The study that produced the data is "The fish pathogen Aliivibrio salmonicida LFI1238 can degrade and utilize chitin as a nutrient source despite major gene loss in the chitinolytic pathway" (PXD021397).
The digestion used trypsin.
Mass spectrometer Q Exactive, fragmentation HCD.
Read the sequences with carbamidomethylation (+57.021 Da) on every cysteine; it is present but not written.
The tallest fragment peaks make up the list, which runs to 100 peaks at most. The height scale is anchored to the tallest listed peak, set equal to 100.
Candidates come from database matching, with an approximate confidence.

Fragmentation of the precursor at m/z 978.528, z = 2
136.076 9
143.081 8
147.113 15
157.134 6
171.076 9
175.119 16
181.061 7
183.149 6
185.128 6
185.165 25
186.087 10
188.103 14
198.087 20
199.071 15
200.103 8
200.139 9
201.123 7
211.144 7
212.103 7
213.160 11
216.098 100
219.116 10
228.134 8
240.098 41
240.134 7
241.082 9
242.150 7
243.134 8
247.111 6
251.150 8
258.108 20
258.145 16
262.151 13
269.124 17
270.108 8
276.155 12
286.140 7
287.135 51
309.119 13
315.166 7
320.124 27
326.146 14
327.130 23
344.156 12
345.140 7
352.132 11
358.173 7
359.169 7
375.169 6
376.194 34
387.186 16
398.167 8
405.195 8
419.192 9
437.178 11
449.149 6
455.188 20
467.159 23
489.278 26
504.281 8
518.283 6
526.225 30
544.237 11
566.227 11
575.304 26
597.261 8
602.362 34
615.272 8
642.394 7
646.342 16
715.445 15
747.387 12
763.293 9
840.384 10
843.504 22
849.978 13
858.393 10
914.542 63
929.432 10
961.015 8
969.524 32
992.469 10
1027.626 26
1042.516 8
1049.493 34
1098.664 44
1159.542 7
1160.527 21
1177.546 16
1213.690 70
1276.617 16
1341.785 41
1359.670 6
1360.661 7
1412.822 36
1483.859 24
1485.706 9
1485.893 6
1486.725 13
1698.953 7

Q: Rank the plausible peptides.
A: EQSQAAKDAIAQILINSR
Posterior probability: 99%

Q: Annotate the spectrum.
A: y1 = 175.119 | y2 = 262.151 | y3 = 376.194 | y4 = 489.278 | y5 = 602.362 | y6 = 715.445 | y7 = 843.504 | y8 = 914.542 | y9 = 1027.626 | y10 = 1098.664 | y11 = 1213.690 | y12 = 1341.785 | y13 = 1412.822 | y14 = 1483.859 | y16 = 1698.953 | y16^2 = 849.978 | b2 = 258.108 | b3 = 345.140 | b5 = 544.237 | b6 = 615.272 | b8 = 858.393 | b9 = 929.432 | b10 = 1042.516 | y3-NH3 = 359.169 | b2-H2O = 240.098 | b2-NH3 = 241.082 | b3-H2O = 327.130 | b4-H2O = 455.188 | b5-H2O = 526.225 | b6-H2O = 597.261 | b8-H2O = 840.384 | precursor-H2O^2 = 969.524 | internal AA = 143.081 | internal AI-CO = 157.134 | internal AI = 185.128 | internal QS-CO = 188.103 | internal QS-H2O = 198.087 | internal QA = 200.103 | internal AK = 200.139 | internal QS = 216.098 | internal IN = 228.134 | internal QI = 242.150 | internal SQA-H2O = 269.124 | internal SQA = 287.135 | internal AKD = 315.166 | internal QSQ-H2O = 326.146 | internal QSQ = 344.156 | internal SQAA = 358.173
Probable second peptide in the scan: VIDGFM(ox)VQGGGMTAGLEEK, charge 2, m/z 977.97; its peaks: y1 = 147.113 | b2 = 213.160 | y2 = 276.155 | y3 = 405.195 | y4 = 518.283 | y5 = 575.304 | y6 = 646.342 | y7 = 747.387 | y10 = 992.469 | y11 = 1049.493 | y12 = 1177.546 | y13 = 1276.617